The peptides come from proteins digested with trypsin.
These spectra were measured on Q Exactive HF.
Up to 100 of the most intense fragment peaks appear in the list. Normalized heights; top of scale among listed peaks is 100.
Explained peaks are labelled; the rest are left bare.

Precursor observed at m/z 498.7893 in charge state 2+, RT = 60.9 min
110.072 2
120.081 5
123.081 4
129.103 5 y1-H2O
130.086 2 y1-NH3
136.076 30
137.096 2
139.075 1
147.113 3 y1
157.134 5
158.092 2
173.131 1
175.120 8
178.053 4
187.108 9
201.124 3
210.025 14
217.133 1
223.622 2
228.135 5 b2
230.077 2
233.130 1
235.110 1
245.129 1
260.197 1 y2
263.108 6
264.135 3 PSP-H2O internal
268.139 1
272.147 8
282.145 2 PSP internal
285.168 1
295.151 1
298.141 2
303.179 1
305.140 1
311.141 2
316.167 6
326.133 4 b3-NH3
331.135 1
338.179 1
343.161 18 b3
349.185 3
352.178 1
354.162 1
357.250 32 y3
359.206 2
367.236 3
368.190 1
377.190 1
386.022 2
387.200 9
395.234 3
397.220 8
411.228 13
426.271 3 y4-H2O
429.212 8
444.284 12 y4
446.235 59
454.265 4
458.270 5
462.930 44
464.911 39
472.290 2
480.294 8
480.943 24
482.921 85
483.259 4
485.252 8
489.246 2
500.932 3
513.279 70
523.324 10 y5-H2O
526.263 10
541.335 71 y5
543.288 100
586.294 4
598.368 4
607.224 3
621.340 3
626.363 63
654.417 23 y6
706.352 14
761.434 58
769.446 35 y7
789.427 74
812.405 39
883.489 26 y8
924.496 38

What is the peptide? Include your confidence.
LNDLPSPIK
Conf.: almost certain
Another precursor seems to contribute: QRLDLYYPPSSR, 3+, precursor 498.93. Ions: 175.120 (y1); 285.168 (b2); 349.185 (y3); 446.235 (y4); 513.279 (b4); 543.288 (y5); 626.363 (b5); 706.352 (y6); 789.427 (b6)